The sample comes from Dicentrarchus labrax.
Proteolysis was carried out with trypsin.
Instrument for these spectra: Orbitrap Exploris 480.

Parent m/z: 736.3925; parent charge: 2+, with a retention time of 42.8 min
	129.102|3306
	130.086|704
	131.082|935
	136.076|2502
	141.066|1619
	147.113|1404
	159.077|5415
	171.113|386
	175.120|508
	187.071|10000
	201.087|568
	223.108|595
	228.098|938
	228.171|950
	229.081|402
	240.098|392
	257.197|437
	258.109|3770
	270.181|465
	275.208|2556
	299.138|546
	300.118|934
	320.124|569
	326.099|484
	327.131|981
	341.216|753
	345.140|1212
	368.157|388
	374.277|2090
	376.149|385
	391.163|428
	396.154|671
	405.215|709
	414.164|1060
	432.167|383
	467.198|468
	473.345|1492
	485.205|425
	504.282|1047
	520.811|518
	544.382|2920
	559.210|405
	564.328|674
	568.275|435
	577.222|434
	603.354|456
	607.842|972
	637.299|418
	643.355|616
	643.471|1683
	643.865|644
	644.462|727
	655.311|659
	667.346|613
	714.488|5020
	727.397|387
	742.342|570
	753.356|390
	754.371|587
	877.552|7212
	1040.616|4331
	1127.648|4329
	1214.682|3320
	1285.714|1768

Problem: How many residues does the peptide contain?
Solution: Number of residues: 14.

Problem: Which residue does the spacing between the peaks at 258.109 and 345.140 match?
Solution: The peaks are 87.031 apart, matching serine (S) with residue mass 87.032.

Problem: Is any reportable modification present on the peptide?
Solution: Negative.

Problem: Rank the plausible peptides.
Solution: GEASSYYAVAVVKK
Conf.: 99%

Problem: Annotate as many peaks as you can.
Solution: y1-H2O (129.10), y1-NH3 (130.09), immonium Y (136.08), y1 (147.11), a2 (159.08), int AV (171.11), b2 (187.07), int EA (201.09), int VK (228.17), b3-H2O (240.10), y2-H2O (257.20), b3 (258.11), int VAV (270.18), y2 (275.21), b4-H2O (327.13), int AVAV (341.22), b4 (345.14), y3 (374.28), int YAVA (405.22), b5-H2O (414.16), y4 (473.35), int SYYA (485.21), y9^2+ (520.81), y5 (544.38), y10^2+ (564.33), b6-H2O (577.22), y11^2+ (607.84), y7 (714.49), y8 (877.55), y9 (1040.62), y10 (1127.65), y11 (1214.68), y12 (1285.71)